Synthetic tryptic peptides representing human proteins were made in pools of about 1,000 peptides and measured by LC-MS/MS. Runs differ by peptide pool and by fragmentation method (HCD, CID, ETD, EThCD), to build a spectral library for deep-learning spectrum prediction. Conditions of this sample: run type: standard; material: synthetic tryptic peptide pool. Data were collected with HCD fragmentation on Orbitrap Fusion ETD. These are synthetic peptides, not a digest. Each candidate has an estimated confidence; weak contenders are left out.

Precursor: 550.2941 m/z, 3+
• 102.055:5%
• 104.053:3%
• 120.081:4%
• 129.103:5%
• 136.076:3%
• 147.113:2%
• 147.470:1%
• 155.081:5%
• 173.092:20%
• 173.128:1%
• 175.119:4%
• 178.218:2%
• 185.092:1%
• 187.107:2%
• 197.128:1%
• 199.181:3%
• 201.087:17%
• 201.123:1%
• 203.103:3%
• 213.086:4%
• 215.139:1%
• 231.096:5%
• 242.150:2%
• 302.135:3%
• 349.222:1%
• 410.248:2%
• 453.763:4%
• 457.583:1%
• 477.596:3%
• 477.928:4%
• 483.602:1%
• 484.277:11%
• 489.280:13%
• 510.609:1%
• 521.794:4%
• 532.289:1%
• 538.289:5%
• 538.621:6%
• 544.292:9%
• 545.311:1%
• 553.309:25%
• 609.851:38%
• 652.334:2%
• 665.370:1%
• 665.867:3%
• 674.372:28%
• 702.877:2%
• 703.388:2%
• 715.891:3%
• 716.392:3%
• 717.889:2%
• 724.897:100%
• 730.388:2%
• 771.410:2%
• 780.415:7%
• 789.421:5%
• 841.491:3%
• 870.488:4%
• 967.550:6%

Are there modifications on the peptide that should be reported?
No, there is none to report.

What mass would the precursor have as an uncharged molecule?
1647.860 Da, i.e. (m/z − 1.00728) × 3.

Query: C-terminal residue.
The residue is arginine (R).

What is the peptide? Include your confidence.
AETELQASFREVLR (prob. 0.99)

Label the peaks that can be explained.
175.119 = y1 +R | 410.248 = y6^2 | 453.763 = y7^2 +S | 489.280 = y8^2 +A | 553.309 = y9^2 +Q | 609.851 = y10^2 +L | 674.372 = y11^2 +E | 724.897 = y12^2 +T | 483.602 = y12^3 | 789.421 = y13^2 +E | 201.087 = b2 +AE | 302.135 = b3 +T | 665.370 = y11-H2O^2 | 715.891 = y12-H2O^2 | 780.415 = y13-H2O^2 | 173.092 = a2 | 544.292 = p-H2O^3 | 203.103 = internal ET-CO | 213.086 = internal ET-H2O | 231.096 = internal ET | 242.150 = internal LQ | 532.289 = internal FREV | 102.055 = imm. E | 120.081 = imm. F | 716.392 = y12-H2O^2 M+1